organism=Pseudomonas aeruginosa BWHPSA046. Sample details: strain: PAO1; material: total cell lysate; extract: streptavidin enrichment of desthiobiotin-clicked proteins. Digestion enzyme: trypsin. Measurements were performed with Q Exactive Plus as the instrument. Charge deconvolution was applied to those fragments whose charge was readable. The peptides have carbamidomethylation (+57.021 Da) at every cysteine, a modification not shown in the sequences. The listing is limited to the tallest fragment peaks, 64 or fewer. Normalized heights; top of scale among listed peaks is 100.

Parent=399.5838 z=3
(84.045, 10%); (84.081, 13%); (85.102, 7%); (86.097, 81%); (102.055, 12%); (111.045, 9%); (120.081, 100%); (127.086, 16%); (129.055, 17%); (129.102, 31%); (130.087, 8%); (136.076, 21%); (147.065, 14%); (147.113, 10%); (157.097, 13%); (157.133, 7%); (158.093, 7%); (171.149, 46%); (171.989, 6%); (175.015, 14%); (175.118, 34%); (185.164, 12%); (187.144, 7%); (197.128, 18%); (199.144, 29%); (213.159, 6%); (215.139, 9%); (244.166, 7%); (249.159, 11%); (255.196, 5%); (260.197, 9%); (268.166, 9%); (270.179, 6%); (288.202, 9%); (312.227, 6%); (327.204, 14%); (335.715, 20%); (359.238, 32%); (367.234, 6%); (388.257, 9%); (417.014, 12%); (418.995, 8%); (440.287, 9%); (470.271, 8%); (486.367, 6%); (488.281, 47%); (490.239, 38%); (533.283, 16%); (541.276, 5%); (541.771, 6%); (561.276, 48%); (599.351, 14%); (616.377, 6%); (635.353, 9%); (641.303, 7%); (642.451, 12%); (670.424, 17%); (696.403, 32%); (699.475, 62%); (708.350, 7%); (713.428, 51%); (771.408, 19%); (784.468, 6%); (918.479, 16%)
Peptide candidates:
#1 VVLTAPGK(carb)GALK (probable)
Modifications: carbamylation on K8
Formula: C54H97N15O15
Calculated mass: 1195.7289 Da
Explained intensity: 30%
Bond coverage: 8 of 11
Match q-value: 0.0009
Protein match: Glyceraldehyde-3-phosphate dehydrogenase-like protein (gap2, Q02PG5)
Protein positions: 238-249
Species: Pseudomonas aeruginosa
Observed mass: 1195.730 Da
Residues whose order the peaks leave open: G7-K8, G9-A10
Annotation:
(84.045, 10%) "unassigned"; (84.081, 13%) "imm. K-NH3"; (85.102, 7%) "unassigned"; (86.097, 81%) "imm. L/I"; (102.055, 12%) "unassigned"; (111.045, 9%) "unassigned"; (120.081, 100%) "unassigned"; (127.086, 16%) "unassigned"; (129.055, 17%) "unassigned"; (129.102, 31%) "y1-H2O+"; (130.087, 8%) "y1-NH3+"; (136.076, 21%) "unassigned"; (147.065, 14%) "unassigned"; (147.113, 10%) "y1+"; (157.097, 13%) "unassigned"; (157.133, 7%) "unassigned"; (158.093, 7%) "unassigned"; (171.149, 46%) "a2+"; (171.989, 6%) "unassigned"; (175.015, 14%) "unassigned"; (175.118, 34%) "unassigned"; (185.164, 12%) "unassigned"; (187.144, 7%) "unassigned"; (197.128, 18%) "unassigned"; (199.144, 29%) "b2+"; (213.159, 6%) "unassigned"; (215.139, 9%) "unassigned"; (244.166, 7%) "unassigned"; (249.159, 11%) "unassigned"; (255.196, 5%) "unassigned"; (260.197, 9%) "y2+"; (268.166, 9%) "unassigned"; (270.179, 6%) "unassigned"; (288.202, 9%) "unassigned"; (312.227, 6%) "b3+"; (327.204, 14%) "unassigned"; (335.715, 20%) "unassigned"; (359.238, 32%) "unassigned"; (367.234, 6%) "unassigned"; (388.257, 9%) "y4+"; (417.014, 12%) "unassigned"; (418.995, 8%) "unassigned"; (440.287, 9%) "unassigned"; (470.271, 8%) "unassigned"; (486.367, 6%) "unassigned"; (488.281, 47%) "unassigned"; (490.239, 38%) "unassigned"; (533.283, 16%) "unassigned"; (541.276, 5%) "unassigned"; (541.771, 6%) "unassigned"; (561.276, 48%) "unassigned"; (599.351, 14%) "y6-NH3+"; (616.377, 6%) "y6+"; (635.353, 9%) "unassigned"; (641.303, 7%) "unassigned"; (642.451, 12%) "unassigned"; (670.424, 17%) "unassigned"; (696.403, 32%) "y7-NH3+"; (699.475, 62%) "unassigned"; (708.350, 7%) "unassigned"; (713.428, 51%) "y7+"; (771.408, 19%) "unassigned"; (784.468, 6%) "y8+"; (918.479, 16%) "unassigned"